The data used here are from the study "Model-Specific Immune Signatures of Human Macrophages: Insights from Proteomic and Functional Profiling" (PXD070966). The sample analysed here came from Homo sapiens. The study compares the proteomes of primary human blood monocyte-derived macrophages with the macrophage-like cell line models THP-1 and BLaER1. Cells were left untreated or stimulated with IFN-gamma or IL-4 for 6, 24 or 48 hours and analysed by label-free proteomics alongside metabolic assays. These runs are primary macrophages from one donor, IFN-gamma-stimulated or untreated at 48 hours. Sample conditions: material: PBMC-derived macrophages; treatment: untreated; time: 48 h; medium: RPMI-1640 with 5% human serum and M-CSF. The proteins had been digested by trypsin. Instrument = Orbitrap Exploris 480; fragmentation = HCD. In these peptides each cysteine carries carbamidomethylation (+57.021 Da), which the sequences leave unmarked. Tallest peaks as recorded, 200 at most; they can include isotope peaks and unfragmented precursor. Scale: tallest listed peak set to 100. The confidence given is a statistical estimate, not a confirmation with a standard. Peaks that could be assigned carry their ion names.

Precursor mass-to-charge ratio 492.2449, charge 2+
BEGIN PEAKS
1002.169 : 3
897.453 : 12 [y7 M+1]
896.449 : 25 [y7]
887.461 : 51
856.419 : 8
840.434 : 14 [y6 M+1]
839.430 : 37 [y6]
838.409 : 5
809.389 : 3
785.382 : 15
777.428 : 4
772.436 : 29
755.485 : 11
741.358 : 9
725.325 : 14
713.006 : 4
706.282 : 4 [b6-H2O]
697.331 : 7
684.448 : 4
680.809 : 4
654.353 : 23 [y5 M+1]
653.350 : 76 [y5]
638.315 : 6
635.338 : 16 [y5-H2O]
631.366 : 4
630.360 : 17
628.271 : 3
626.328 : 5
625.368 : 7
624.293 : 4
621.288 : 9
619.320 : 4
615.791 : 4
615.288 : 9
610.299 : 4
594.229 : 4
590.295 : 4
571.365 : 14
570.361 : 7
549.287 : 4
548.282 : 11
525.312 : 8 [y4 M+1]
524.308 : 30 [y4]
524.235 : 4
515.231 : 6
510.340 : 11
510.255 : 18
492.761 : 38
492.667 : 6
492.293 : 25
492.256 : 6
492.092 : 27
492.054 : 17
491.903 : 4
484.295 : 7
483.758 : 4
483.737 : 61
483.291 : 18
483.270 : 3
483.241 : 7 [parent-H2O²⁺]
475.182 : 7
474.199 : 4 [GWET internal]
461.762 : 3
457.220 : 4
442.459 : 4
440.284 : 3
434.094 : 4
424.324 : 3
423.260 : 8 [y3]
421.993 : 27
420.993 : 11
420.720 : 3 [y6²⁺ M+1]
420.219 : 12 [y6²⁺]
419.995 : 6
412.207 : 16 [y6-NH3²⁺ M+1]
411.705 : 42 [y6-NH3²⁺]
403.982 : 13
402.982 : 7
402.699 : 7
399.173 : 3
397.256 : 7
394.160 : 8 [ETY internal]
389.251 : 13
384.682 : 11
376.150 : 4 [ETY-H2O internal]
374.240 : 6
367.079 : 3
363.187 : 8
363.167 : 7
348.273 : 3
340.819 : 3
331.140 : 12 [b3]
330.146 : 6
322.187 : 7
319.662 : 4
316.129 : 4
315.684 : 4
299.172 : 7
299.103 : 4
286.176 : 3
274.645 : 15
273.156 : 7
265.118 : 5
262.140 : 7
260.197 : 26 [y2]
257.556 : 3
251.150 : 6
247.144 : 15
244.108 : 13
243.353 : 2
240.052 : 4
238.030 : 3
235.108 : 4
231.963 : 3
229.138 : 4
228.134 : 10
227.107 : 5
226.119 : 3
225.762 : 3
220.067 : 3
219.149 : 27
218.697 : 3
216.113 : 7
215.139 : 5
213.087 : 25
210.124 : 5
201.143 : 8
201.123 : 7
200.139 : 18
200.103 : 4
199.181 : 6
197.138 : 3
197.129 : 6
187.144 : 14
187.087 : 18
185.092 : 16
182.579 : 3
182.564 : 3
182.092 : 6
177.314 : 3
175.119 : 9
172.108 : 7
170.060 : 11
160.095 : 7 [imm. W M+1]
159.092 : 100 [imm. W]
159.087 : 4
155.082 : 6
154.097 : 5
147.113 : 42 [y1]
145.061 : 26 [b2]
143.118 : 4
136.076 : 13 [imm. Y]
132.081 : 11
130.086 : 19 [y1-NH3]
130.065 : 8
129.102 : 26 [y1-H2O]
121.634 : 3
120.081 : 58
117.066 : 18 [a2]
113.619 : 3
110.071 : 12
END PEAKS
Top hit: SGWETYLK - 99%
Bonds covered: 7 of 7